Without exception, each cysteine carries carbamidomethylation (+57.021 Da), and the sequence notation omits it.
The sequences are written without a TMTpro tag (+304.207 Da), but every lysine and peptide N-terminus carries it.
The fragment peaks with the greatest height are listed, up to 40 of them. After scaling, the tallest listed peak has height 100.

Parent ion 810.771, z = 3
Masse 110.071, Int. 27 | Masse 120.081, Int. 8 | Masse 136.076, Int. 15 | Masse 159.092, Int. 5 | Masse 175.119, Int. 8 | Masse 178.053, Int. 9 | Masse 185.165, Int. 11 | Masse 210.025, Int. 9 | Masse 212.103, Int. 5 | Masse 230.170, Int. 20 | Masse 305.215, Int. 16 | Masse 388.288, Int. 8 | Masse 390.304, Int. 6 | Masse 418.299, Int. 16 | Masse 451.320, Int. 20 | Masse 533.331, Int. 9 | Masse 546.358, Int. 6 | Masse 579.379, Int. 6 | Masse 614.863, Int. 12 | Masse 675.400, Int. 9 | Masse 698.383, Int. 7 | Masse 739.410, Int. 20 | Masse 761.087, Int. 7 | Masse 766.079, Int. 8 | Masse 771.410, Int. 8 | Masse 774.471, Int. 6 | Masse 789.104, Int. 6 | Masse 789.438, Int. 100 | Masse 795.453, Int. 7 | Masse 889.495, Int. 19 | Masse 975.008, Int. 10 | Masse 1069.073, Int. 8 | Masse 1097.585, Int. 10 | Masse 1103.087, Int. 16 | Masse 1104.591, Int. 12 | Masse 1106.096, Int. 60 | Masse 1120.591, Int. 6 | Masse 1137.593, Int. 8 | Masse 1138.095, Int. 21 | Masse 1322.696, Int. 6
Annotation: y1 = 451.320 | y3 = 698.383 | y10²⁺ = 771.410 | b1 = 418.299 | b2 = 546.358 | b3 = 675.400 | b4 = 774.471 | b5 = 889.495 | y10-CH4SO²⁺ = 739.410 | a1 = 390.304 | p-CH4SO³⁺ = 789.438 | intact tag = 305.215
ID: IQEVDAQM[+15.9949]LRDICSK
Confidence in the match: 99%
Share of listed intensity explained: 41%; Backbone bonds with an ion: 7 of 14; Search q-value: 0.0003; Source protein: Cytochrome b-c1 complex subunit 1, mitochondrial (Uqcrc1, Q9CZ13); Taxon: Mus musculus; Order not fixed by the main ion series: A6-I12, C13-S14

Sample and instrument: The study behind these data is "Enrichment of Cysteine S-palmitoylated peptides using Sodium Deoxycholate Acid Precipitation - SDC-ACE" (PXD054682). The study covers Acyrthosiphon pisum and Mus musculus. Sample details: material: tissue membrane protein fraction (pooled TMT mix of six tissues); tmt channels: kidney, heart, brain, liver, brown adipose tissue, white adipose tissue (2 replicates each), tissue mixture; extract: SDC-ACE enriched de-palmitoylated peptides; method: TMTpro labelling, high pH RP fractionation, Orbitrap Exploris 480, HCD; fraction: high pH fraction 05. Enzymatic digestion was performed using trypsin. The fragmentation method was HCD.